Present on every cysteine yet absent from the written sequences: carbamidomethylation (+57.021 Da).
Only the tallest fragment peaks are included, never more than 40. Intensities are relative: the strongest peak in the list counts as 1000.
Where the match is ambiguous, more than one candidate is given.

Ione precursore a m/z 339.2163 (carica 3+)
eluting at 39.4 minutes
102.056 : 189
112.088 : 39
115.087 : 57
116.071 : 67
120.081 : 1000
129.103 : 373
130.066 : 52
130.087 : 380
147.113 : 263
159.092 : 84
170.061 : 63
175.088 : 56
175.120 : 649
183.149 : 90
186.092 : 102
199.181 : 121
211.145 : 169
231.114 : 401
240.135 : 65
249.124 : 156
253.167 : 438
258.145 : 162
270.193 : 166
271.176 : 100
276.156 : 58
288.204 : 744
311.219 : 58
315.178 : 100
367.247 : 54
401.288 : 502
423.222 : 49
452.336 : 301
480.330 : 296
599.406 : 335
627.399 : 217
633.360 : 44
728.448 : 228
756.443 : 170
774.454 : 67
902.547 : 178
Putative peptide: ILRPLFEK (probable)
Error: +4.4 ppm
Share of listed intensity explained: 50%
Cleavages seen: 6 of 7
Protein match: Uncharacterized protein (FUT82_04350, A0A0B7GTC2)
Location: 6-13
What each peak is:
m/z 102.06: imm E
m/z 112.09: imm R-NH3
m/z 120.08: imm F
m/z 129.10: y1-H2O
m/z 130.07: y2-NH3^2
m/z 130.09: y1-NH3
m/z 147.11: y1
m/z 199.18: a2
m/z 258.15: y2-H2O
m/z 276.16: y2
m/z 288.20: b5-H2O^2
m/z 367.25: int LRP
m/z 423.22: y3
m/z 452.34: a4
m/z 480.33: b4
m/z 633.36: y5
m/z 902.55: y7

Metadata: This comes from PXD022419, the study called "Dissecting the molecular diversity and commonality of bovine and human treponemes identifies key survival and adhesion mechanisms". Sample details: material: cell pellet. Peptides were produced with trypsin as the protease. The peptides were measured on Q Exactive.